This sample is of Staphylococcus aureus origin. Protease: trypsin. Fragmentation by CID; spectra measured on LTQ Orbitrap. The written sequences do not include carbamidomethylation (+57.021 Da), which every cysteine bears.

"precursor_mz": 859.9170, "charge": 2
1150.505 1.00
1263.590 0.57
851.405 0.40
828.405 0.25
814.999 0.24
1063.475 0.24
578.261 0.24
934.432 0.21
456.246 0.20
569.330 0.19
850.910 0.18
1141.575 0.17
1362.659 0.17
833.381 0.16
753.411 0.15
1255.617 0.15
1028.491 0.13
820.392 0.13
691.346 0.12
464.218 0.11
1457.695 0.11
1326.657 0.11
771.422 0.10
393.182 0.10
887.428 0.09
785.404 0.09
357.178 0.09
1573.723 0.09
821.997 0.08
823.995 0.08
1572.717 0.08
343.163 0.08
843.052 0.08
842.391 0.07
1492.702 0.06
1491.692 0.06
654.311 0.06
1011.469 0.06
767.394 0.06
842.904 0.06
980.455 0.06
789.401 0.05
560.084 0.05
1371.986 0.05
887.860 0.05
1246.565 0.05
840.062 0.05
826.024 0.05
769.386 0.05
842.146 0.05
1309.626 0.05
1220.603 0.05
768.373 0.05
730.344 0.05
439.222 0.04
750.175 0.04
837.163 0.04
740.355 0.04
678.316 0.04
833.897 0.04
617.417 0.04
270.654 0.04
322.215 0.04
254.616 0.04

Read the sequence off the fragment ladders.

Precursor (2+) at m/z 859.9170: neutral mass 1717.819 Da.

The y-ion series, read from the C-terminus, with a start of 19.018 (water plus a proton):
y 393.182: +374.164 = residues left unassigned
y 464.218: +71.036 = A
y 578.261: +114.043 = N
y 691.346: +113.085 = L/I
y 820.392: +129.046 = E
y 934.432: +114.040 = N
y 1063.475: +129.043 = E
y 1150.505: +87.030 = S
y 1263.590: +113.085 = L/I
y 1362.659: +99.069 = V
y 1491.692: +129.033 = E
Interval from the last y ion to the full peptide (MH+): 227.13 = a mass that would fit A + R, or L/I + N, or Q + V

Reading the b ions from the N-terminus, with a proton (1.007) as the start:
b 357.178: +356.171 = residues left unassigned
b 456.246: +99.068 = V
b 569.330: +113.084 = L/I
b 785.404: +216.074 = a mass that would fit D + T, or E + S
b 1028.491: +243.087 = a mass that would fit D + Q, or E + N, or G + W
b 1141.575: +113.084 = L/I
b 1255.617: +114.042 = N
b 1326.657: +71.040 = A
b 1457.695: +131.038 = M
b 1572.717: +115.022 = D
Beyond the last b ion, up to the whole peptide (MH+, less water): 128.10 = K

These steps get as far as (227.13 Da)EVLSENELNAMDK, leaving the gaps open. Read L as L or I.

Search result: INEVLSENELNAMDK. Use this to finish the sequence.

227.13 Da is IN, whose residues add up to 227.127.
Its calculated mass is 1717.819 Da, and the precursor gives 1717.819.

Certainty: 99%
Peak identities: 393.18 (y3) | 464.22 (y4) | 578.26 (y5) | 691.35 (y6) | 820.39 (y7) | 934.43 (y8) | 1063.48 (y9) | 1150.51 (y10) | 1263.59 (y11) | 1362.66 (y12) | 1491.69 (y13) | 357.18 (b3) | 456.25 (b4) | 569.33 (b5) | 785.40 (b7) | 1028.49 (b9) | 1141.58 (b10) | 1255.62 (b11) | 1326.66 (b12) | 1457.70 (b13) | 1572.72 (b14) | 1246.57 (y11-NH3) | 439.22 (b4-NH3) | 767.39 (b7-H2O) | 768.37 (b7-NH3) | 1011.47 (b9-NH3) | 1309.63 (b12-NH3) | 850.91 (p-H2O 2+) | 851.41 (p-NH3 2+) | 343.16 (int(NEV)) | 1492.70 (y13 iso1) | 1573.72 (b14 iso1)